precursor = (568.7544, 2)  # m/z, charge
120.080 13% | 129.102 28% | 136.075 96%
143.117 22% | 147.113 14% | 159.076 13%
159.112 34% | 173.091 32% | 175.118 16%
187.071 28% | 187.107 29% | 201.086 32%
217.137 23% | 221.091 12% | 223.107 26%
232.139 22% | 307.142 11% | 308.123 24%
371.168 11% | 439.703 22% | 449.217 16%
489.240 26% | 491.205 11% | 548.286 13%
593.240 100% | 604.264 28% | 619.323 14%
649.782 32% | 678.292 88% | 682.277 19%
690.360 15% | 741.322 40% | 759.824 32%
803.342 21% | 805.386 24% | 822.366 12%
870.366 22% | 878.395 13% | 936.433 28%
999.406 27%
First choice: AEMDAAVAAC(cam)K
Confidence: confident, 99%
PTMs: carbamidomethylation on C10 | Molecular formula: C45H77N13O17S2 | Precursor mass error: -5.2 ppm | Explained intensity: 25% | Precursor neutral mass: 1135.494 Da | Stretches of unproven order: A1-E2
Ions assigned:
120.080 13% <unknown> | 129.102 28% <y1-H2O> | 136.075 96% <unknown>
143.117 22% <unknown> | 147.113 14% <y1> | 159.076 13% <unknown>
159.112 34% <unknown> | 173.091 32% <a2> | 175.118 16% <unknown>
187.071 28% <unknown> | 187.107 29% <unknown> | 201.086 32% <b2>
217.137 23% <unknown> | 221.091 12% <unknown> | 223.107 26% <unknown>
232.139 22% <unknown> | 307.142 11% <y2> | 308.123 24% <unknown>
371.168 11% <unknown> | 439.703 22% <unknown> | 449.217 16% <y4>
489.240 26% <unknown> | 491.205 11% <unknown> | 548.286 13% <y5>
593.240 100% <unknown> | 604.264 28% <unknown> | 619.323 14% <y6>
649.782 32% <unknown> | 678.292 88% <unknown> | 682.277 19% <unknown>
690.360 15% <y7> | 741.322 40% <b8-H2O> | 759.824 32% <unknown>
803.342 21% <unknown> | 805.386 24% <y8> | 822.366 12% <unknown>
870.366 22% <unknown> | 878.395 13% <unknown> | 936.433 28% <y9>
999.406 27% <unknown>
Probable co-eluting peptide: VSYGIGEEEHDQEGR/3 at m/z 568.92, with 175.118 (y1) | 187.107 (b2) | 232.139 (y2) | 489.240 (y4) | 604.264 (y5) | 870.366 (y7) | 999.406 (y8)

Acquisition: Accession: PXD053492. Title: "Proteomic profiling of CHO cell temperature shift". The sample originates from Cricetulus griseus. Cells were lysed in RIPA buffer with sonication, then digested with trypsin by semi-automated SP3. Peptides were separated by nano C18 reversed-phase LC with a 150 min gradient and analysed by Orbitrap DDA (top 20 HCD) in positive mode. Digestion protease: trypsin. Tandem mass spectra were obtained on Orbitrap Eclipse by means of HCD fragmentation.